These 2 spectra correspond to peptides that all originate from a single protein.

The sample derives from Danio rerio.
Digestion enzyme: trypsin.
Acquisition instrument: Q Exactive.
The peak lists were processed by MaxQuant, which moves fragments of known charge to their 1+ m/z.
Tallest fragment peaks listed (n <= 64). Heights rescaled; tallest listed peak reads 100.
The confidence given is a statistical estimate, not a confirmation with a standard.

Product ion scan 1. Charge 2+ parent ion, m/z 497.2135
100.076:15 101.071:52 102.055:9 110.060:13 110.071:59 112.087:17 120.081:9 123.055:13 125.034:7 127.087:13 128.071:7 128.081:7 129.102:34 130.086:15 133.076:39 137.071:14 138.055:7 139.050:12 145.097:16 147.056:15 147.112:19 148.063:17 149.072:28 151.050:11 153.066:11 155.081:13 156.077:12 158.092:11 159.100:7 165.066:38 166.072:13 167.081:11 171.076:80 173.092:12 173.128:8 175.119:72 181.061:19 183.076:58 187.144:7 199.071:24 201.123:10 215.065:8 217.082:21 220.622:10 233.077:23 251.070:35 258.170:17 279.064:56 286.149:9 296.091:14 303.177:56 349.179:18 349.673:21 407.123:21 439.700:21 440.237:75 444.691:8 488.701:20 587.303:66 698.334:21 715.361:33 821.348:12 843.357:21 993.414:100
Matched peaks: 175.119 = y1; 303.177 = y2; 440.237 = y3; 587.303 = y4; 715.361 = y5; 439.700 = y6^2+; 279.064 = b2; 407.123 = b3; 158.092 = y1-17; 286.149 = y2-17; 698.334 = y5-17; 349.673 = y5-17^2+; 251.070 = a2; 488.701 = p-17^2+; 993.414 = p; 101.071 = imm Q; 110.071 = imm H; 112.087 = imm R-17; 120.081 = imm F
Best candidate: DM[+31.9898]QFHQR [90%]

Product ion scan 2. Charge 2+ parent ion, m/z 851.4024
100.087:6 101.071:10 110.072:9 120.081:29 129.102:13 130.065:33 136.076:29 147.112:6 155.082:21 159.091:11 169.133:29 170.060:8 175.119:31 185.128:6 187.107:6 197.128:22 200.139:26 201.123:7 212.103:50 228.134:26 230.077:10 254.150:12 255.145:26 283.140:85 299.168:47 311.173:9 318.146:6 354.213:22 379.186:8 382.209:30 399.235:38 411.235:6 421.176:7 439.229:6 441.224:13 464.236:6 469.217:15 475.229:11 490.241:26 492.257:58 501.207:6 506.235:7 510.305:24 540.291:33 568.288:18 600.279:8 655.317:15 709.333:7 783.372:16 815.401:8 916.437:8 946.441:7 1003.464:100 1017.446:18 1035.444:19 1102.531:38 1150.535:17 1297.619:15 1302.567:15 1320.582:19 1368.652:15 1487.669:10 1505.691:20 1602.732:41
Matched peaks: 175.119 = y1; 492.257 = y4; 655.317 = y5; 783.372 = y6; 946.441 = y7; 1003.464 = y8; 1102.531 = y9; 1505.691 = y13; 1602.732 = y14; 197.128 = b2; 254.150 = b3; 311.173 = b4; 382.209 = b5; 600.279 = b6; 475.229 = y4-17; 169.133 = a2; 354.213 = a5; 212.103 = internal PGG; 283.140 = internal PGGA; 318.146 = internal YPG; 501.207 = internal PGGAW[+31.9898]; 101.071 = imm Q; 136.076 = imm Y; 159.091 = imm W
Best candidate: VPGGAW[+31.9898]VGYQYPGYR [90%]

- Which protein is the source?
  Beta-crystallin B1 (crybb1, Q6DGZ8).

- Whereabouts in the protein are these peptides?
  VPGGAWVGYQYPGYR (170-184), DMQFHQR (216-222).

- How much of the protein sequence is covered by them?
  A total of 22 of 232 residues (9%).